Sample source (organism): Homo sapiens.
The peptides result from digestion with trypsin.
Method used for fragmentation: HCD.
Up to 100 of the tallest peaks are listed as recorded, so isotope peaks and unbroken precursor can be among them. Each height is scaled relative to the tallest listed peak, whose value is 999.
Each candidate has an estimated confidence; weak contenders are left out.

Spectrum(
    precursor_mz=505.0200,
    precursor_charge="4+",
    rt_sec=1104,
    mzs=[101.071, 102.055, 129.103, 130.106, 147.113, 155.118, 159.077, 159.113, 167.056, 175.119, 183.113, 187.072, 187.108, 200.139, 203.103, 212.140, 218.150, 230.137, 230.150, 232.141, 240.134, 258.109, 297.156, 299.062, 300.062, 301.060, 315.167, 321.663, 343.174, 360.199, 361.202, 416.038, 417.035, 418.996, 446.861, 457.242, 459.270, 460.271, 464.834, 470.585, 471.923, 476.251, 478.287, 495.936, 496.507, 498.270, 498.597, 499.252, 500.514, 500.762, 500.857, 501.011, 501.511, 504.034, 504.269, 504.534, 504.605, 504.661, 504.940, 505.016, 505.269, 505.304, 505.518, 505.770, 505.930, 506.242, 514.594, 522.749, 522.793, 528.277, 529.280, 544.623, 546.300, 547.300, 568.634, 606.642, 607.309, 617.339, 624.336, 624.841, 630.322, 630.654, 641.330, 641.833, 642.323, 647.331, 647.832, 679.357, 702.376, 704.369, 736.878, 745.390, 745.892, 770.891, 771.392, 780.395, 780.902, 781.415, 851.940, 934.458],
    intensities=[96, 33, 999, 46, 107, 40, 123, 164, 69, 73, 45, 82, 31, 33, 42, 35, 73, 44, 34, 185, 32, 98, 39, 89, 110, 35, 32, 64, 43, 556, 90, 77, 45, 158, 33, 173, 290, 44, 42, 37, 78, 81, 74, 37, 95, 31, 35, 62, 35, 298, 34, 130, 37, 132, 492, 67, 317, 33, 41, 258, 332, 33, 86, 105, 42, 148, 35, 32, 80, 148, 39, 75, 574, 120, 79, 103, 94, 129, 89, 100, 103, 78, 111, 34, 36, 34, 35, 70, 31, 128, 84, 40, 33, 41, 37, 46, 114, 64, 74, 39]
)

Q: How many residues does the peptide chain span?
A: Length: 20 residues.

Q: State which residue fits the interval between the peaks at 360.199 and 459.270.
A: The match is valine (V): gap 99.071, residue mass 99.068.

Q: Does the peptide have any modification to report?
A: No, none.

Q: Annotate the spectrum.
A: imm Q 101.071, imm E 102.055, internal SA 159.077, internal SV-CO 159.113, y1 175.119, b2-NH3 183.113, internal AD 187.072, internal SV 187.108, b2 200.139, internal KT-H2O 212.140, y4++ 230.137, internal KT 230.150, y2 232.141, internal ADA 258.109, b3-H2O 297.156, b3 315.167, b7++ 321.663, y3-NH3 343.174, y3 360.199, y3 M+1 361.202, b5 457.242, y4 459.270, y4 M+1 460.271, prec-H2O++++ 500.514, prec-NH3++++ 500.762, prec-NH3++++ M+1 501.011, prec++++ 505.016, prec++++ M+1 505.269, prec++++ M+2 505.518, prec++++ M+3 505.770, b6 528.277, b6 M+1 529.280, y16+++ 544.623, y5 546.300, y5 M+1 547.300, y18+++ 606.642, y6 617.339, y12++ 624.336, y12++ M+1 624.841, y19+++ 630.322, y19+++ M+1 630.654, b7 642.323, y13-H2O++ 679.357, y7 704.369, y14-NH3++ 736.878, y14++ 745.390, y14++ M+1 745.892, b16-H2O++ 770.891, b16-H2O++ M+1 771.392, y15++ 780.902, y17++ 851.940, y9 934.458

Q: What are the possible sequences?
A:
  KADAAANQGKKTESASVQGR (90%)

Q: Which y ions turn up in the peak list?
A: y1, y2, y3, y4, y5, y6, y7, y9, y12, y14, y15, y16, y17, y18 and y19.

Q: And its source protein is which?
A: Ribosome-binding protein 1 (RRBP1, Q9P2E9), residues 589 to 608.

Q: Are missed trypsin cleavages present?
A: 3 found, after K1, K10 and K11.